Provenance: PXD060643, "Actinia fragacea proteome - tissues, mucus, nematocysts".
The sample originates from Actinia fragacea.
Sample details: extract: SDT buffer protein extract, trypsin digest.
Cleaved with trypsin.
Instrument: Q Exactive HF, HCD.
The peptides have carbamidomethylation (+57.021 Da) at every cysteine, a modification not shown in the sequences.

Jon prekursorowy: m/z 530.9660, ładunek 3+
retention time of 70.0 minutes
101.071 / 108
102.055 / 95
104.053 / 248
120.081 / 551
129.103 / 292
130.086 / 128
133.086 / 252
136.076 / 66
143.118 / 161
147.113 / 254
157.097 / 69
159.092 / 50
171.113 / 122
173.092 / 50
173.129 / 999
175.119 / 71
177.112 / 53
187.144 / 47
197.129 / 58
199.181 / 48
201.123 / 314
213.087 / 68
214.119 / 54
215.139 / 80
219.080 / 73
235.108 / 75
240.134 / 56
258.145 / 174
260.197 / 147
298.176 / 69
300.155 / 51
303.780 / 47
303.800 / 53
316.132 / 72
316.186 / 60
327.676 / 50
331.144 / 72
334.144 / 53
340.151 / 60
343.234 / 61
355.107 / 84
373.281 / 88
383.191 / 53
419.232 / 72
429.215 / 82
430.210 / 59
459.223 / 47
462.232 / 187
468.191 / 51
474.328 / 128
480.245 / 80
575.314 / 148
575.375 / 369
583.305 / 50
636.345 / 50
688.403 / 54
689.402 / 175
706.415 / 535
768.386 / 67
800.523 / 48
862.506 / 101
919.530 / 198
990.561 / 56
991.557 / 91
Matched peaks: 147.113 [y1 +K], 260.197 [y2 +I], 373.281 [y3 +L], 187.144 [y3^2], 474.328 [y4 +T], 575.375 [y5 +T], 706.415 [y6 +M], 862.506 [y8 +GV], 919.530 [y9 +G], 990.561 [y10 +A], 201.123 [b2 +SL], 258.145 [b3 +G], 129.103 [y1-18], 130.086 [y1-17], 688.403 [y6-18], 240.134 [b3-18], 583.305 [b6-18], 768.386 [b9-18], 173.129 [a2], 143.118 [internal LG-28], 157.097 [internal GV], 171.113 [internal LG], 173.092 [internal TA], 197.129 [internal TL-18], 214.119 [internal GGV], 215.139 [internal TL], 298.176 [internal TTL-18], 300.155 [internal GLE], 316.132 [internal MTT-18], 316.186 [internal TTL], 334.144 [internal MTT], 102.055 [imm. E], 104.053 [imm. M]
Possible sequences:
1. SLGLETAGGVMTTLIK, 0.99
Modified residues: none | Elemental formula: C69H123N17O23S | Intensity explained: 64% | From protein: Heat shock cognate 71 kDa protein (LOC116288647, A0A6P8HFH9) | Measured neutral mass: 1589.876 Da | Cleavage: one end was not made by the enzyme